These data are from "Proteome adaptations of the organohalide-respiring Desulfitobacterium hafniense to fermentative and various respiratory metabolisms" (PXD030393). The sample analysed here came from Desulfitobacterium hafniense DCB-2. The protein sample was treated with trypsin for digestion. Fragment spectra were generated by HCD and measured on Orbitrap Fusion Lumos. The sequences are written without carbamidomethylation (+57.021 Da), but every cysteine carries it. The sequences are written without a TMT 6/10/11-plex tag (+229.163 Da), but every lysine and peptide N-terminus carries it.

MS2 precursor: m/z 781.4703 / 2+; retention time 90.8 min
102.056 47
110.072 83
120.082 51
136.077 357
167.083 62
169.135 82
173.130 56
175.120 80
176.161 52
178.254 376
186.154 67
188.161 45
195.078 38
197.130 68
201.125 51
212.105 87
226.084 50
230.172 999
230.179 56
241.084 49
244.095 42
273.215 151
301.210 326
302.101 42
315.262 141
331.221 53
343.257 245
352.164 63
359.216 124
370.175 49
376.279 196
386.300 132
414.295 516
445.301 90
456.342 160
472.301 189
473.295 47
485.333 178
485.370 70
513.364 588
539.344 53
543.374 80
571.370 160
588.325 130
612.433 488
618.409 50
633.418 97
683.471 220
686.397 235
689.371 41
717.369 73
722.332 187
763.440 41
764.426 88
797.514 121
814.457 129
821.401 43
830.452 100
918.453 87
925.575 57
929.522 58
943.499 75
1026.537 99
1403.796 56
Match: ATADELVSGLK
Estimated probability: 85%
Other candidates: other, probability 15%
Modified residues: only the fixed ones
Elemental formula: C63[13C]8H122N14[15N]2O22
Monoisotopic mass: 1560.9129 Da
Matched intensity: 26%
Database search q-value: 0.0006
Source protein: Basic membrane lipoprotein (Dhaf_2259, B8FSS9)
Protein positions: 375-385
Organism: Desulfitobacterium hafniense
Cleavage: one end was not made by the enzyme
Assignments: 102.056 [immonium E] | 230.172 [whole tag] | 273.215 [a(1)] | 301.210 [b(1)] | 376.279 [y(1)] | 445.301 [a(3)] | 473.295 [b(3)] | 588.325 [b(4)] | 633.418 [y(4)] | 689.371 [a(5)] | 717.369 [b(5)] | 830.452 [b(6)] | 929.522 [b(7)]